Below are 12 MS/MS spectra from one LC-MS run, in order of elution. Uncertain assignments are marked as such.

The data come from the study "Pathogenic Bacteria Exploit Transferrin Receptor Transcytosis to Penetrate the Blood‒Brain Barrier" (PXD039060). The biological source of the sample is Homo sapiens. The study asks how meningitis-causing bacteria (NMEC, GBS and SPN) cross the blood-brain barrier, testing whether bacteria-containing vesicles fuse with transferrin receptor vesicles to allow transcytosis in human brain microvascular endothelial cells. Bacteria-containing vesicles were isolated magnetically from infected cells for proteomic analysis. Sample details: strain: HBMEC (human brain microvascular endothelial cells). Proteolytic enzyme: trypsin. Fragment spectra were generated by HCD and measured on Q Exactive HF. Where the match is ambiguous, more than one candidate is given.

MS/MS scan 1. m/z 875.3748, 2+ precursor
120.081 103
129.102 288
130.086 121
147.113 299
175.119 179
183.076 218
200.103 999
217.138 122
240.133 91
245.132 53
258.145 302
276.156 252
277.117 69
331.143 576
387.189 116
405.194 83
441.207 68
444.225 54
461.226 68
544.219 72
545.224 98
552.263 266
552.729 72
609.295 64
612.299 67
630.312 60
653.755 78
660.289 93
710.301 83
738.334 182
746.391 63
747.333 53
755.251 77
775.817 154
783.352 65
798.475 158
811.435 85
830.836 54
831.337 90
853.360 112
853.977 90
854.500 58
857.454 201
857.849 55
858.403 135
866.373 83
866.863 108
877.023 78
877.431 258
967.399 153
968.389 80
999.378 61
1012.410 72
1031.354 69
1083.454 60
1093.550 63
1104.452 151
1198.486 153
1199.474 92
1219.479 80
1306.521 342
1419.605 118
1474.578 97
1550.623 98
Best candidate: AQMISDHNDADFEEK
Match confidence: very high
Alternative assignments: none
Molecular formula: C72H108N20O29S
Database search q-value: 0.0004
Peak assignments: 147.113 [y1], 276.156 [y2], 405.194 [y3], 552.263 [y4], 738.334 [y6], 853.360 [y7], 967.399 [y8], 1104.452 [y9], 552.729 [y9^2+], 1219.479 [y10], 1306.521 [y11], 653.755 [y11^2+], 1419.605 [y12], 710.301 [y12^2+], 1550.623 [y13], 775.817 [y13^2+], 200.103 [b2], 331.143 [b3], 444.225 [b4], 783.352 [b7], 1012.410 [b9], 1083.454 [b10], 1198.486 [b11], 1474.578 [b13], 129.102 [y1-H2O], 130.086 [y1-NH3], 258.145 [y2-H2O], 387.189 [y3-H2O], 544.219 [y9-NH3^2+], 830.836 [y14-H2O^2+], 831.337 [y14-NH3^2+], 183.076 [b2-NH3], 866.373 [precursor-H2O^2+], 866.863 [precursor-NH3^2+], 217.138 [int(MI-CO)], 245.132 [int(MI)], 277.117 [int(FE)], 120.081 [imm(F)]

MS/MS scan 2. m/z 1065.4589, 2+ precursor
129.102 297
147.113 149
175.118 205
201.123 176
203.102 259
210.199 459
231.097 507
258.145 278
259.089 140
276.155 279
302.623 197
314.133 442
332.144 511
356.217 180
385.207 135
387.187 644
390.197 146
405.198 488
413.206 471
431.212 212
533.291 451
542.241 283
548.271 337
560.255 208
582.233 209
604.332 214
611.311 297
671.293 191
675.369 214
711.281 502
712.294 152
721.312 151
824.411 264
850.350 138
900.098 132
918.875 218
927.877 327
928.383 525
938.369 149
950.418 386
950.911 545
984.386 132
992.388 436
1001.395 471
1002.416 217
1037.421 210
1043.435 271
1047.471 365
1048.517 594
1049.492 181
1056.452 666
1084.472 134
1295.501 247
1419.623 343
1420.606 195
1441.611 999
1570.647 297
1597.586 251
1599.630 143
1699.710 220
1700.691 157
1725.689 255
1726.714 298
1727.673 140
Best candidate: TETVEEPMEEEEAAKEEK plus a sodium ion in place of a proton (+21.982 Da), site not determined
Match confidence: high
Alternative assignments: none
Peak assignments: 147.113 [y1], 276.155 [y2], 405.198 [y3], 533.291 [y4], 604.332 [y5], 675.369 [y6], 1084.472 [y9], 1441.611 [y12], 721.312 [y12^2+], 1570.647 [y13], 1699.710 [y14], 850.350 [y14^2+], 950.418 [y16^2+], 231.097 [b2], 332.144 [b3], 431.212 [b4], 560.255 [b5], 1725.689 [b15], 927.877 [b16^2+], 992.388 [b17^2+], 129.102 [y1-H2O], 258.145 [y2-H2O], 387.187 [y3-H2O], 712.294 [y12-H2O^2+], 314.133 [b3-H2O], 413.206 [b4-H2O], 542.241 [b5-H2O], 671.293 [b6-H2O], 918.875 [b16-H2O^2+], 203.102 [a2], 1056.452 [precursor-H2O^2+], 201.123 [int(TV)], 259.089 [int(EE)], 928.383 [b16^2+ 13C], 950.911 [y16^2+ 13C]

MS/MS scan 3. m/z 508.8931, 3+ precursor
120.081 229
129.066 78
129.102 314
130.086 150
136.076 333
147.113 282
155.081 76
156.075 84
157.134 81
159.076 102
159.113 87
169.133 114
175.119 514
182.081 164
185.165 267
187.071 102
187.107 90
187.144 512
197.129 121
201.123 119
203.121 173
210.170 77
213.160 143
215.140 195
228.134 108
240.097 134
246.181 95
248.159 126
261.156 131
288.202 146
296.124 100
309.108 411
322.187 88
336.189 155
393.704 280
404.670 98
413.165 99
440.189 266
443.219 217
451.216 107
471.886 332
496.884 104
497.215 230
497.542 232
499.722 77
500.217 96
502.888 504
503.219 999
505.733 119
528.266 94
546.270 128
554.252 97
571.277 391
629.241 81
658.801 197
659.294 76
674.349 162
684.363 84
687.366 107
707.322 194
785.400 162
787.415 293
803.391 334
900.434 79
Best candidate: no peptide assigned

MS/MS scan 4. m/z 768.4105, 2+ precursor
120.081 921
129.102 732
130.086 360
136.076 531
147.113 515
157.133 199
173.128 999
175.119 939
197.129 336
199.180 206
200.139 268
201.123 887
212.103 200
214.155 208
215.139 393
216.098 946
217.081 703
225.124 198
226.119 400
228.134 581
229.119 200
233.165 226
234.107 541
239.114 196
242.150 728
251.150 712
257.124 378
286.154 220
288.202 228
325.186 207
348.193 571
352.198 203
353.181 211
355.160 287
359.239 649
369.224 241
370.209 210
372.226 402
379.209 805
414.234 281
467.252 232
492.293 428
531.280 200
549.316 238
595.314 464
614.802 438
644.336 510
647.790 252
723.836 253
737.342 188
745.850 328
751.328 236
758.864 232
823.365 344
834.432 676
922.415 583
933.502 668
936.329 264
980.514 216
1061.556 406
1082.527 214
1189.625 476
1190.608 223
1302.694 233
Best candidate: IHQIGPGMVQQIQS
Match confidence: high
Alternative assignments: none
Molecular formula: C66H110N20O20S
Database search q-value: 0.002
Peak assignments: 234.107 [y2], 251.150 [b2], 379.209 [b3], 492.293 [b4], 549.316 [b5], 352.198 [b7^2+], 834.432 [b8], 933.502 [b9], 467.252 [b9^2+], 1061.556 [b10], 531.280 [b10^2+], 1189.625 [b11], 595.314 [b11^2+], 1302.694 [b12], 216.098 [y2-H2O], 217.081 [y2-NH3], 212.103 [int(GPG)], 325.186 [int(IGPG)], 370.209 [int(QQI)]

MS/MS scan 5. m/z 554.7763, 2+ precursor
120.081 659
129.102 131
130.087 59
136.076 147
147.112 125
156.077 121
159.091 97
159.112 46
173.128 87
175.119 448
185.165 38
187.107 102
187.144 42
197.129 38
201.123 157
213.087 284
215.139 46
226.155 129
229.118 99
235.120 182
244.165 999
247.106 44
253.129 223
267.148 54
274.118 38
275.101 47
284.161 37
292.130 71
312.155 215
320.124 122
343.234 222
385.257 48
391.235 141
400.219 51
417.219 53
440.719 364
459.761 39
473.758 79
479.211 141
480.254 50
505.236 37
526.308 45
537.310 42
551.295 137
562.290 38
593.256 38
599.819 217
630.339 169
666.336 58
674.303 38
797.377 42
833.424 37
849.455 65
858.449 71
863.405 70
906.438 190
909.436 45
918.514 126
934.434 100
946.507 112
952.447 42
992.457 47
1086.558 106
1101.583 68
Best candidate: VELDNMPLR and a sodium ion in place of a proton (+21.982 Da), position not fixed by the fragments
Match confidence: low
Alternative assignments: none
Peak assignments: 175.119 [y1], 385.257 [y3], 630.339 [y5], 858.449 [y7], 505.236 [y8^2+], 479.211 [b4], 593.256 [b5], 934.434 [b8], 992.457 [y8-NH3], 906.438 [a8]

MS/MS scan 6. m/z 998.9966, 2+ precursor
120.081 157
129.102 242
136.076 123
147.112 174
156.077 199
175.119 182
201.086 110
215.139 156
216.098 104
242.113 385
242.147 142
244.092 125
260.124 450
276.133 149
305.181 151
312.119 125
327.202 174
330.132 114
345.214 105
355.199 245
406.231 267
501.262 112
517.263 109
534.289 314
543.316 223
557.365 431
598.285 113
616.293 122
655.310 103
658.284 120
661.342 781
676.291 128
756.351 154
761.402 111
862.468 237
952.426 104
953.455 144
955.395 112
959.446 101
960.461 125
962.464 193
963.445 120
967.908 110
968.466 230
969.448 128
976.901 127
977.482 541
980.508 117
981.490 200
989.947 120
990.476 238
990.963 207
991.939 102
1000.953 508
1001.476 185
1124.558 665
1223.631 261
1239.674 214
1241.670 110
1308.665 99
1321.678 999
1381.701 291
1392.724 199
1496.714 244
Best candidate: TGTLQDGTVFDTNIQTSAK
Match confidence: very high
Alternative assignments: none
Molecular formula: C84H137N23O33
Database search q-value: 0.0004
Peak assignments: 147.112 [y1], 305.181 [y3], 406.231 [y4], 534.289 [y5], 761.402 [y7], 862.468 [y8], 977.482 [y9], 1124.558 [y10], 1223.631 [y11], 1381.701 [y13], 1496.714 [y14], 260.124 [b3], 501.262 [b5], 616.293 [b6], 129.102 [y1-H2O], 517.263 [y5-NH3], 960.461 [y9-NH3], 242.113 [b3-H2O], 355.199 [b4-H2O], 598.285 [b6-H2O], 655.310 [b7-H2O], 756.351 [b8-H2O], 990.476 [precursor-NH3^2+], 215.139 [int(TL)], 216.098 [int(TN)], 244.092 [int(QD)], 120.081 [imm(F)]

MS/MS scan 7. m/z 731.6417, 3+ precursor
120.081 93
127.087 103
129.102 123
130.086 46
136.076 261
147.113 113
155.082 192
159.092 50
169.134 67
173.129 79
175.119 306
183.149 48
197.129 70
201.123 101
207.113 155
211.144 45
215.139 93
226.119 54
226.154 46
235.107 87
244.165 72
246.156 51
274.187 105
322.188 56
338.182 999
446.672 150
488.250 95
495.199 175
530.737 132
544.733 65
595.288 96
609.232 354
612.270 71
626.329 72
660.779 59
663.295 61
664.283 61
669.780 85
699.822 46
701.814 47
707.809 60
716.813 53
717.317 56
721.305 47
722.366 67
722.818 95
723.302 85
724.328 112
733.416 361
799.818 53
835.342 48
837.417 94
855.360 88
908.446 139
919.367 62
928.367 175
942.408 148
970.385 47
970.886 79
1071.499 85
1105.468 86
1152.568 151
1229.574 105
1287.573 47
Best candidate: GPVSGTEPEPVYSMEAADYR and a calcium ion in place of two protons (+37.947 Da), position not fixed by the fragments
Match confidence: low
Alternative assignments: none
Peak assignments: 175.119 [y1], 338.182 [y2], 595.288 [y5], 724.328 [y6], 855.360 [y7], 942.408 [y8], 1105.468 [y9], 970.385 [y17^2+], 155.082 [b2], 127.087 [a2], 226.154 [a3], 136.076 [imm(Y)], 970.886 [y17^2+ 13C]

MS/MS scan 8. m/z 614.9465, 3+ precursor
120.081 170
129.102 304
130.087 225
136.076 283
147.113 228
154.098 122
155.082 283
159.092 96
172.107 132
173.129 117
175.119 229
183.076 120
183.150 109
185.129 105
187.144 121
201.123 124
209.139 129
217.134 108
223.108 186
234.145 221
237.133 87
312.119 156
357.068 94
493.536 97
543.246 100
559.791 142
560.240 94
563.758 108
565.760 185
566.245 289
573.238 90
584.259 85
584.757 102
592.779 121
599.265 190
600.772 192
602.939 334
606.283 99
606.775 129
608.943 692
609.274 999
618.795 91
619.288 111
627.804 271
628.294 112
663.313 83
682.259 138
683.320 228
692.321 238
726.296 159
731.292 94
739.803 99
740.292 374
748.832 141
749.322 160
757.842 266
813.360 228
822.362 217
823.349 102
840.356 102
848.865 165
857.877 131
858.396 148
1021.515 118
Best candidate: QAEMEGAVQSIQGELSK with a calcium ion in place of two protons (+37.947 Da); the site is not settled
Match confidence: low
Alternative assignments: none
Peak assignments: 147.113 [y1], 234.145 [y2], 627.804 [y12^2+], 692.321 [y13^2+], 757.842 [y14^2+], 822.362 [y15^2+], 857.877 [y16^2+], 129.102 [y1-H2O], 130.087 [y1-NH3], 682.259 [y6-NH3], 618.795 [y12-H2O^2+], 619.288 [y12-NH3^2+], 683.320 [y13-H2O^2+], 748.832 [y14-H2O^2+], 749.322 [y14-NH3^2+], 813.360 [y15-H2O^2+], 848.865 [y16-H2O^2+], 183.076 [b2-NH3], 312.119 [b3-NH3], 172.107 [a2], 608.943 [precursor-H2O^3+], 609.274 [precursor-NH3^3+], 173.129 [int(SI-CO)], 201.123 [int(SI)]

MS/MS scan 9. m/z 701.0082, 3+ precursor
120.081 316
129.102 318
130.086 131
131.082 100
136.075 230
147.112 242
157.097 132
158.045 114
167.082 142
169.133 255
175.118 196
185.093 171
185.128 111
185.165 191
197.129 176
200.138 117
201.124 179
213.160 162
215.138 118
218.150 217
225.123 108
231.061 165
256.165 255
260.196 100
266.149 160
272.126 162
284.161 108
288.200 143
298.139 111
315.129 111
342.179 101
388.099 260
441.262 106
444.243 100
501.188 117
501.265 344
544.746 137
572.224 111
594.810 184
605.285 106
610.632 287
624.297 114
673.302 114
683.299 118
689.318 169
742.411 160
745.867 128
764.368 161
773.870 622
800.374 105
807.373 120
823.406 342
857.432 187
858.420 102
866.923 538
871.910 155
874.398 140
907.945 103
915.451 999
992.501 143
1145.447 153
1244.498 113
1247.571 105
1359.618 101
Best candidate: GDVPSVGLEGPDVDLQGPEAK plus a sodium ion in place of a proton (+21.982 Da), site not determined
Match confidence: high
Alternative assignments: none
Peak assignments: 147.112 [y1], 218.150 [y2], 444.243 [y4], 501.265 [y5], 742.411 [y7], 857.432 [y8], 1247.571 [y12], 624.297 [y12^2+], 773.870 [y15^2+], 823.406 [y16^2+], 866.923 [y17^2+], 915.451 [y18^2+], 610.632 [y18^3+], 272.126 [b3], 1359.618 [b14], 129.102 [y1-H2O], 130.086 [y1-NH3], 200.138 [y2-H2O], 201.124 [y2-NH3], 858.420 [y17-NH3^2+], 266.149 [int(VPS-H2O)], 284.161 [int(VPS)], 298.139 [int(PEA)]

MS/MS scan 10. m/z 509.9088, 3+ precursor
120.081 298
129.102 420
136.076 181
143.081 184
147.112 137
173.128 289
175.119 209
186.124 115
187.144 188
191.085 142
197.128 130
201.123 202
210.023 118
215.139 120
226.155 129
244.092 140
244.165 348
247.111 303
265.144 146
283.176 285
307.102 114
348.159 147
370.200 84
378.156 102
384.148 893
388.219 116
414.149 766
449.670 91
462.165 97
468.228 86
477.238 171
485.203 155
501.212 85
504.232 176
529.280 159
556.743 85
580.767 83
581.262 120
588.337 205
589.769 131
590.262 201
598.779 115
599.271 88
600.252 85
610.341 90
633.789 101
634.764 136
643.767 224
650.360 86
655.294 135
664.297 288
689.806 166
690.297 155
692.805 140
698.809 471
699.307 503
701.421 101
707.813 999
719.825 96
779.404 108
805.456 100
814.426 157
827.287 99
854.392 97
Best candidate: ISMQDVDLSLGSPK and a calcium ion in place of two protons (+37.947 Da), position not fixed by the fragments
Match confidence: high
Alternative assignments: none
Peak assignments: 147.112 [y1], 244.165 [y2], 388.219 [y4], 588.337 [y6], 701.421 [y7], 854.392 [y8], 477.238 [y9^2+], 598.779 [y11^2+], 664.297 [y12^2+], 707.813 [y13^2+], 201.123 [b2], 827.287 [b7], 129.102 [y1-H2O], 226.155 [y2-H2O], 468.228 [y9-H2O^2+], 589.769 [y11-H2O^2+], 590.262 [y11-NH3^2+], 655.294 [y12-H2O^2+], 698.809 [y13-H2O^2+], 699.307 [y13-NH3^2+], 173.128 [a2], 504.232 [precursor-NH3^3+], 462.165 [int(SMQD)]

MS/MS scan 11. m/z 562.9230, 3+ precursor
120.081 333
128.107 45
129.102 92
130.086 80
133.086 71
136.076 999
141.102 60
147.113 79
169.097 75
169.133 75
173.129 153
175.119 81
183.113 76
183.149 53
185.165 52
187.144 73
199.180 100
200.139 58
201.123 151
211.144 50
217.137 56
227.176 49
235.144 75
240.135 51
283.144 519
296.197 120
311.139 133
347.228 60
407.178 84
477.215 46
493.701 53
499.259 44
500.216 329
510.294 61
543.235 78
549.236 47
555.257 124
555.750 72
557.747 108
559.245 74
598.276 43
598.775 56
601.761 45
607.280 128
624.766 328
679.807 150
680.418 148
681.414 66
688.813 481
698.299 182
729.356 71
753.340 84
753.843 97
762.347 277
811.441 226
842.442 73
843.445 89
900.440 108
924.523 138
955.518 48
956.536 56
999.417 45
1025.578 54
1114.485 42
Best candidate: YFYVSAEQVVQGMK + a calcium ion in place of two protons (+37.947 Da) (site open)
Match confidence: very low
Alternative assignments: none
Peak assignments: 147.113 [y1], 1114.485 [y10], 557.747 [y10^2+], 607.280 [y11^2+], 688.813 [y12^2+], 762.347 [y13^2+], 311.139 [b2], 129.102 [y1-H2O], 130.086 [y1-NH3], 549.236 [y10-NH3^2+], 598.276 [y11-H2O^2+], 679.807 [y12-H2O^2+], 753.340 [y13-H2O^2+], 555.257 [b4-H2O], 283.144 [a2], 120.081 [imm(F)], 136.076 [imm(Y)], 598.775 [y11-H2O^2+ 13C], 753.843 [y13-H2O^2+ 13C]

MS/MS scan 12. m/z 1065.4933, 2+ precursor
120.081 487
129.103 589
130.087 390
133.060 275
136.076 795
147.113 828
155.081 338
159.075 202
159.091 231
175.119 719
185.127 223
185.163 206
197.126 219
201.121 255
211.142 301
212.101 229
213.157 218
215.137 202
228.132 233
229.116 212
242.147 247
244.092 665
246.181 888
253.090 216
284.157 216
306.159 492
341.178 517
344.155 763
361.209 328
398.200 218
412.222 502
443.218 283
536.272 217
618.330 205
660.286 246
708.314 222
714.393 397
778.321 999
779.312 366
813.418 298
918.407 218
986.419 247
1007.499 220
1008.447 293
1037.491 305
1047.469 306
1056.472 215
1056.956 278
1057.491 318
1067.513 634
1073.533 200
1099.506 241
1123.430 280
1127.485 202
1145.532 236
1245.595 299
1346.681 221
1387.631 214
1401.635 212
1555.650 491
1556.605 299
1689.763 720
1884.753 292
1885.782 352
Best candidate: DQMQQQLNDYEQLLDVK and a sodium ion in place of a proton (+21.982 Da), position not fixed by the fragments
Match confidence: low
Alternative assignments: none
Peak assignments: 147.113 [y1], 246.181 [y2], 361.209 [y3], 244.092 [b2], 986.419 [b8], 1123.430 [b9], 129.103 [y1-H2O], 130.087 [y1-NH3], 1056.472 [precursor-H2O^2+], 136.076 [imm(Y)]